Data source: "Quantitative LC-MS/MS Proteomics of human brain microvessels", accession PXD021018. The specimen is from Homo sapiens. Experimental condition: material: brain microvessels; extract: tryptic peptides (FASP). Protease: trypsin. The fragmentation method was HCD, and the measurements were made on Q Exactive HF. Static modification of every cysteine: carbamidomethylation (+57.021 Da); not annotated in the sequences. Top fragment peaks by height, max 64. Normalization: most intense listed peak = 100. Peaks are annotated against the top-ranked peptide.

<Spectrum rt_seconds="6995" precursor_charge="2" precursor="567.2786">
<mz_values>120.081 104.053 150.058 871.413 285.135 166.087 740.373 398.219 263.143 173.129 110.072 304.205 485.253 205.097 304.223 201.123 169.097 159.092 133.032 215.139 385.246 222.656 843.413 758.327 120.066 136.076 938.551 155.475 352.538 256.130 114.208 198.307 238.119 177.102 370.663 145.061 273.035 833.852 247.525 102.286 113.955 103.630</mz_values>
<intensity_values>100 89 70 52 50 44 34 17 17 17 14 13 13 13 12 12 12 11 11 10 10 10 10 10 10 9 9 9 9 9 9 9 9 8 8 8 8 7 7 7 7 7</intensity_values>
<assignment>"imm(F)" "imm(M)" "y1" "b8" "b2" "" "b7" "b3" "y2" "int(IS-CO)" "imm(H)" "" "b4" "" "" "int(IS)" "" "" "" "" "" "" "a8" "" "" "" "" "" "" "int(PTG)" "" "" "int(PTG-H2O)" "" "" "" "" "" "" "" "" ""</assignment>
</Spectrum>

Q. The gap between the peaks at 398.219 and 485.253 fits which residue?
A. The spacing comes out at 87.034. That corresponds to serine (S), residue mass 87.032.

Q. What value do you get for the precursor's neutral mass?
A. 1132.543 Da, from (m/z − 1.00728) × 2.

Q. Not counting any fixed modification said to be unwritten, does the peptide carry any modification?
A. None to report.

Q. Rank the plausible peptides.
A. FHISPTGMIM [0.99]

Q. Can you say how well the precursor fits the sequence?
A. The deviation from the calculated m/z of 567.2777 is +1.5 ppm.

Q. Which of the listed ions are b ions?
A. b2, b3, b4, b7 and b8.

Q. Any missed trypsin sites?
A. None.

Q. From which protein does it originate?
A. Platelet endothelial cell adhesion molecule (PECAM1, P16284), residues 238 to 247.